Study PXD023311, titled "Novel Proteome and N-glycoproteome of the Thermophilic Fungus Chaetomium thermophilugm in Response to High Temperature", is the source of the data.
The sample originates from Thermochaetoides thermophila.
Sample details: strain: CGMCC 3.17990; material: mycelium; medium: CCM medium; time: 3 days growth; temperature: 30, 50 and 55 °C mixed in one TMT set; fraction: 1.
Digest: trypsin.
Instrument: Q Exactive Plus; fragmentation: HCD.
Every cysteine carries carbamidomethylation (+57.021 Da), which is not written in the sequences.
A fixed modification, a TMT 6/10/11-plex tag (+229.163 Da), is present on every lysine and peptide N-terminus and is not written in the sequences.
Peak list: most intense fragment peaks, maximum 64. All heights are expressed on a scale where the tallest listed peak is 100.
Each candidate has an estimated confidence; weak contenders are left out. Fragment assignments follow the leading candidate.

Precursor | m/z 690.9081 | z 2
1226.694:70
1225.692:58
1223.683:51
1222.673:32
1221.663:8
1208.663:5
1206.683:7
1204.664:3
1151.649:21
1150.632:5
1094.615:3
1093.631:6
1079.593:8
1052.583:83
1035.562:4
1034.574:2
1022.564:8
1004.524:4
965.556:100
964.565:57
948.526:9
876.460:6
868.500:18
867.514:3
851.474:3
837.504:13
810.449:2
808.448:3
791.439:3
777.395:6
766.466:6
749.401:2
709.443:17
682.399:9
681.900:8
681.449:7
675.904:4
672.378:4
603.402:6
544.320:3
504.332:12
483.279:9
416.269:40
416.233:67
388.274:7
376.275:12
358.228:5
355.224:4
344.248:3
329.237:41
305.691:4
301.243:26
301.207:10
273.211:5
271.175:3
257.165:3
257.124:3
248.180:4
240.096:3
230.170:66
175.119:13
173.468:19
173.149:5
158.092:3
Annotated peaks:
* 158.092 = y1-NH3+
* 175.119 = y1+
* 230.170 = intact tag
* 257.124 = internal-QQ
* 271.175 = y2-NH3+
* 301.243 = a1+
* 329.237 = b1+
* 388.274 = a2+
* 416.269 = b2+
* 483.279 = y8++
* 544.320 = y4+
* 672.378 = y5+
* 681.449 = a5+
* 681.900 = precursor-H2O++
* 682.399 = precursor-NH3++
* 709.443 = b5+
* 837.504 = b6+
* 851.474 = y7-NH3+
* 868.500 = y7+
* 948.526 = b7-NH3+
* 965.556 = b7+
* 1034.574 = y9-H2O+
* 1035.562 = y9-NH3+
* 1052.583 = y9+
Candidates, best first:
1. VSPPVQQQLR	almost certain
PTMs: only the fixed ones | Elemental formula: C58[13C]4H106N17[15N]O17 | Theoretical neutral mass: 1379.8088 Da | Precursor mass error: -5.2 ppm | Backbone bonds with an ion: 7 of 9 | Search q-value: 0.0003 | Source protein: Phosphatase PP2A regulatory subunit A/Splicing factor 3B subunit 1-like HEAT repeat domain-containing protein (CTHT_0026380, G0S6I9) | Species: Chaetomium thermophilum